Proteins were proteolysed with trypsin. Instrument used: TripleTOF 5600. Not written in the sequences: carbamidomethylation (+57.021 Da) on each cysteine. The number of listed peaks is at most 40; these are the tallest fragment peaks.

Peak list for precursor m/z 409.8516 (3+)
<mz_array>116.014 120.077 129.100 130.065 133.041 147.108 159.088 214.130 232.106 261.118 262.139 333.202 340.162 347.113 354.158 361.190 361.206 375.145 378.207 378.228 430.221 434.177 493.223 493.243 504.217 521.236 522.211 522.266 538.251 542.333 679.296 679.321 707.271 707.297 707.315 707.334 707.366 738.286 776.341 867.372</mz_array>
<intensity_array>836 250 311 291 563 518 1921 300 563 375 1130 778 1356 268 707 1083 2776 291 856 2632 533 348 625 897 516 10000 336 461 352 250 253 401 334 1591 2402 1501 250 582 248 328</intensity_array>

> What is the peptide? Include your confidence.
#1 RGFCWCVDK (very strong)

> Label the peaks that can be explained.
b2 214.13; b4++ 261.12; y2 262.14; a3 333.20; b5++ 354.16; y3 361.21; b6++ 434.18; y4-NH3 504.22; b4 521.24; b5 707.32

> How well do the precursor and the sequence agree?
Error +0.4 ppm vs. calculated m/z 409.8514.